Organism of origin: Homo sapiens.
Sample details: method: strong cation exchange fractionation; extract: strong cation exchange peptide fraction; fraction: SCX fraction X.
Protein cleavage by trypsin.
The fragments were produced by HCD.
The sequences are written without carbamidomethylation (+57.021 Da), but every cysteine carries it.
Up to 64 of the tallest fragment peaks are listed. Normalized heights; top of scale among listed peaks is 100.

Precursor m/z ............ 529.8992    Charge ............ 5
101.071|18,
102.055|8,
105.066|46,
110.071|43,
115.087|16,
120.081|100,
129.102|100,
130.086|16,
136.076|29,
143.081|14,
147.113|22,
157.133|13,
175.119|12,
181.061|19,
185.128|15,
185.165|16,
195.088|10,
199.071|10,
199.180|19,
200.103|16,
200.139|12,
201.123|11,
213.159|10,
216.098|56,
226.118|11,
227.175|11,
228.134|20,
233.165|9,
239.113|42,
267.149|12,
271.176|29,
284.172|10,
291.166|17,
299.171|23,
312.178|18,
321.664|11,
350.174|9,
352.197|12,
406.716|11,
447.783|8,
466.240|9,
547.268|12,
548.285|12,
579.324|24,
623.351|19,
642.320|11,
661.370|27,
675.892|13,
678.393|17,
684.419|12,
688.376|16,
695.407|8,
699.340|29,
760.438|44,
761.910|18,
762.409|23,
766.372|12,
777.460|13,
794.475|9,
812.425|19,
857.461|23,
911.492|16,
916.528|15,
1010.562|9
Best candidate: SQLLKDPQVLFAGYKVPHPLEHK selected as M+1 [90%]
Mods: none
Elemental formula: C124H194N32O32
Share of listed intensity explained: 41%
Backbone bonds with an ion: 7 of 22
Assigned peaks:
- y1-H2O+, 129.102
- immonium F, 120.081
- b2+, 216.098
- immonium H, 110.071
- immonium Y, 136.076
- y7+, 857.461
- y13++ M+1, 762.409
- y1+, 147.113
- y5+, 623.351
- immonium Q, 101.071
- y5++, 312.178
- y13++, 761.910
- y12++, 688.376
- y1-NH3+, 130.086
- b2-NH3+, 199.071
- y2+, 284.172
- immonium E, 102.055